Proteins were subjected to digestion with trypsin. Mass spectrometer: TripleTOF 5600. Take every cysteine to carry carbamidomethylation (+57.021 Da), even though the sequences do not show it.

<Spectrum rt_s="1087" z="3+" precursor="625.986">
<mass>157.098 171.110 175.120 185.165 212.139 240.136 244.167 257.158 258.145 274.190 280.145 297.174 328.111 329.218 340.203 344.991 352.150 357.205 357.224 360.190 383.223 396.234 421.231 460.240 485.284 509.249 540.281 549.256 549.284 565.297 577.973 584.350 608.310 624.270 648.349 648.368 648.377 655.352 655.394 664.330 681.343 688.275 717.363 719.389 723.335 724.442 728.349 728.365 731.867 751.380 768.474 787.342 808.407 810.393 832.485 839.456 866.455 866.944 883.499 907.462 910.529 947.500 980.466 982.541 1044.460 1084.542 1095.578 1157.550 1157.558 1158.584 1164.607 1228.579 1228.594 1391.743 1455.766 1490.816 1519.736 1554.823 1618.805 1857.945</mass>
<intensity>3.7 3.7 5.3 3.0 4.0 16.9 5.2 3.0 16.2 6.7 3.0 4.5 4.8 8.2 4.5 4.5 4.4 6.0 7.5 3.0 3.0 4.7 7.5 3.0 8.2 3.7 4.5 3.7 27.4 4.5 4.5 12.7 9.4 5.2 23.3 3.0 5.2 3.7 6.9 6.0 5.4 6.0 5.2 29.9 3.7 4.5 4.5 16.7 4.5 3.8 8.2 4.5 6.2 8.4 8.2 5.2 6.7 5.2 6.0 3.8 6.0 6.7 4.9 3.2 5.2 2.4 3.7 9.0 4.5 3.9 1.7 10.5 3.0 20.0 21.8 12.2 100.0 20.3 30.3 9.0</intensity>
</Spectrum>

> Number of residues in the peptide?
It contains 17 residues.

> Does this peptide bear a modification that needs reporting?
Yes, record oxidation on M6 and oxidation on M15.

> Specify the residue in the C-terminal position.
R, that is, arginine.

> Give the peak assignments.
175.120 = y1 +R, 274.190 = y2 +V, 549.284 = y4 +QM[+15.9949], 648.349 = y5 +V, 719.389 = y6 +A, 360.190 = y6^2, 832.485 = y7 +L, 947.500 = y8 +D, 731.867 = y12^2, 1519.736 = y13 +G, 1618.805 = y14 +V, 866.455 = y15^2 +L, 258.145 = b3 +GSL, 717.363 = b7, 1044.460 = b10 +PDD, 1157.558 = b11 +L, 1228.594 = b12 +A, 664.330 = b13^2 +V, 728.365 = b14^2 +Q, 257.158 = y2-NH3, 357.224 = y3-CH4SO, 485.284 = y4-CH4SO, 584.350 = y5-CH4SO, 768.474 = y7-CH4SO, 883.499 = y8-CH4SO, 1095.578 = y10-CH4SO, 723.335 = y12-NH3^2, 751.380 = y13-H2O^2, 240.136 = b3-H2O, 1164.607 = b12-CH4SO, 157.098 = internal VG

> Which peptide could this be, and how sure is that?
GSLVGM[+15.9949]RPDDLAVQM[+15.9949]VR
Confidence in the match: confident, 99%
Next best: none

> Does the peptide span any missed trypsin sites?
Missed cleavages: none.

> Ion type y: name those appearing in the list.
y1, y2, y4, y5, y6, y7, y8, y12, y13, y14 and y15.

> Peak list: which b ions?
b3, b7, b10, b11, b12, b13 and b14.

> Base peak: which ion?
Ion: y13. m/z: 1519.736. Corresponds to the last 13 residues (GMRPDDLAVQMVR), charge 1+.